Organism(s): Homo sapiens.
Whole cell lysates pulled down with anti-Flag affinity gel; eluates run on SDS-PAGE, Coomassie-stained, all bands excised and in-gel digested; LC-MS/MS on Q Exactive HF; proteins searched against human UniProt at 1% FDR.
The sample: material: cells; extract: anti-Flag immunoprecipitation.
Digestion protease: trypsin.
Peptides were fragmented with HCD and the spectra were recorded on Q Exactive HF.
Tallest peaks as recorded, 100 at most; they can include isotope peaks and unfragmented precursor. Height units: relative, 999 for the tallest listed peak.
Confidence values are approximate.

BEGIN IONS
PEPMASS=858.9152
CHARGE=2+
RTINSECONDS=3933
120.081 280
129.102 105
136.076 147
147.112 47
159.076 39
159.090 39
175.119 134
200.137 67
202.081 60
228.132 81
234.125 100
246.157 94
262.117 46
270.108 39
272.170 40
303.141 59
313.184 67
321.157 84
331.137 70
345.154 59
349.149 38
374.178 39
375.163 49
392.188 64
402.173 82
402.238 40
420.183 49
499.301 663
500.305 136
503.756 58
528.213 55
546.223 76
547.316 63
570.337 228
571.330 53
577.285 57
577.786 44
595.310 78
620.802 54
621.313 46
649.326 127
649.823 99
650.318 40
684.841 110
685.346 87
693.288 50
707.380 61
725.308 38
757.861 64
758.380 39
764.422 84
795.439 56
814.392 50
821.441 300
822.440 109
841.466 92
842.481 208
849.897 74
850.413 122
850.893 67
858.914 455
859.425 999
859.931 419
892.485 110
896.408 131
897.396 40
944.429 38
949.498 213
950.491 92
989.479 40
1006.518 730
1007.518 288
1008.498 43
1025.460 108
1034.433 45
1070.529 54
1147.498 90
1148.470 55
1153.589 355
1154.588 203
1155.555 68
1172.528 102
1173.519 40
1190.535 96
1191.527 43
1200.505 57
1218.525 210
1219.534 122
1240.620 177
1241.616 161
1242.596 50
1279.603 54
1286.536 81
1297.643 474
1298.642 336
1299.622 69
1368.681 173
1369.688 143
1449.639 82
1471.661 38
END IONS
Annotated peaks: 120.08 [imm F], 175.12 [y1], 202.08 [b3], 246.16 [y2], 262.12 [FGG internal], 321.16 [a4], 331.14 [b4-H2O], 349.15 [b4], 402.17 [b5-H2O], 420.18 [b5], 499.30 [y5], 500.31 [y5 M+1], 503.76 [y12 2+], 546.22 [b7-H2O], 570.34 [y6], 649.33 [y15 2+], 649.82 [y15 2+ M+1], 684.84 [y16 2+], 685.35 [y16 2+ M+1], 758.38 [y17 2+], 764.42 [y8], 821.44 [y9], 822.44 [y9 M+1], 849.90 [p-H2O 2+], 850.41 [p-NH3 2+], 858.91 [p 2+], 892.49 [y10], 949.50 [y11], 989.48 [y12-NH3], 1006.52 [y12], 1007.52 [y12 M+1], 1147.50 [b14], 1153.59 [y13], 1154.59 [y13 M+1], 1190.54 [a15], 1200.51 [b15-H2O], 1218.53 [b15], 1219.53 [b15 M+1], 1240.62 [y14], 1241.62 [y14 M+1], 1297.64 [y15], 1298.64 [y15 M+1], 1368.68 [y16], 1369.69 [y16 M+1], 1471.66 [b18]
Top candidate: GGSFAGSFGGAGGHAPGVAR, high
Mods: none | Explained intensity: 61% | Measured neutral mass: 1715.816 Da | Termini: one end was not made by the enzyme | Order taken from the database: G1-S3, G13-H14, P16-V18